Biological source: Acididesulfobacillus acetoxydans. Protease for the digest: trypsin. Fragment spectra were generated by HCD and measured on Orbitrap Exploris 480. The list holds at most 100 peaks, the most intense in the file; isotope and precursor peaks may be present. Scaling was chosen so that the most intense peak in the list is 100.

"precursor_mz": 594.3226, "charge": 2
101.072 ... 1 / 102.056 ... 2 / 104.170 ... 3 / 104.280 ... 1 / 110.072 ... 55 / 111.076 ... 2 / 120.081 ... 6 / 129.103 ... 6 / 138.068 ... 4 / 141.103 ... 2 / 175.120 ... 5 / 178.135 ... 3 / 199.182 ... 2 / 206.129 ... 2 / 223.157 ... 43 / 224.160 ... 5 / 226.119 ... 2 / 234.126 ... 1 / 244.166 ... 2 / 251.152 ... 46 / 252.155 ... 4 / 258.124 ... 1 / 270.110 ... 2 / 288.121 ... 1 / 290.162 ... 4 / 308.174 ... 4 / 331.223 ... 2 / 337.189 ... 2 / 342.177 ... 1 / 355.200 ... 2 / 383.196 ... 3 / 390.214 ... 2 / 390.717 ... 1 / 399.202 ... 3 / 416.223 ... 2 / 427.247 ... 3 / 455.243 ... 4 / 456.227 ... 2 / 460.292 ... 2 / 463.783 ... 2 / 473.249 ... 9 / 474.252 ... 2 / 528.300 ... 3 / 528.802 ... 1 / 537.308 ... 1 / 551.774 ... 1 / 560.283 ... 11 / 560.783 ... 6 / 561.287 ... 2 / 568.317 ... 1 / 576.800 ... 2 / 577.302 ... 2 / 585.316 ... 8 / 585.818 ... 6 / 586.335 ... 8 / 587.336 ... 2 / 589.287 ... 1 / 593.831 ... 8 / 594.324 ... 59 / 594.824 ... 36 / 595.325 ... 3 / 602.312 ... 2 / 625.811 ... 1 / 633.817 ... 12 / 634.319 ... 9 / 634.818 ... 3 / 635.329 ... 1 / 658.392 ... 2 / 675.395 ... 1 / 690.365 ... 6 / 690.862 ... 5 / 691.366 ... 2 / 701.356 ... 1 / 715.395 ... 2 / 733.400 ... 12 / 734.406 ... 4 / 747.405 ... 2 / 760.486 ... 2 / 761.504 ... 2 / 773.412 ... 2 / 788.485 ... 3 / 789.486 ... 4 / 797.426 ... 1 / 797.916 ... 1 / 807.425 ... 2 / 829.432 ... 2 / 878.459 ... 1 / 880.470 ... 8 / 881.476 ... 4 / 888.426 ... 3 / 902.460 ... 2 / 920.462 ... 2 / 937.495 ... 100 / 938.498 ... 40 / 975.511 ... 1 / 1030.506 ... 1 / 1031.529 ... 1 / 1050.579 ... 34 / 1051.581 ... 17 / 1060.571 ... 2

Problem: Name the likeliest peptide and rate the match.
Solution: HLGFFLGGPSR
How sure: almost certain, 99%

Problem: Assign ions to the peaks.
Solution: 937.495 y9, 594.324 precursor²⁺, 110.072 imm(H), 251.152 b2, 223.157 a2, 938.498 y9 iso1, 594.824 precursor²⁺ iso1, 1050.579 y10, 1051.581 y10 iso1, 733.400 y7, 473.249 y5, 880.470 y8, 586.335 y6, 585.316 precursor-H2O²⁺, 120.081 imm(F), 585.818 precursor-H2O²⁺ iso1, 175.120 y1, 224.160 a2 iso1, 881.476 y8 iso1, 252.155 b2 iso1, 734.406 y7 iso1, 308.174 b3, 290.162 b3-H2O, 455.243 b4, 595.325 precursor²⁺ iso2, 399.202 y4-NH3, 427.247 a4, 456.227 y5-NH3, 715.395 b6, 416.223 y4, 602.312 b5, 474.252 y5 iso1, 829.432 b8, 920.462 y9-NH3, 587.336 y6 iso1, 111.076 imm(H) iso1, 342.177 y3-NH3, 568.317 y6-H2O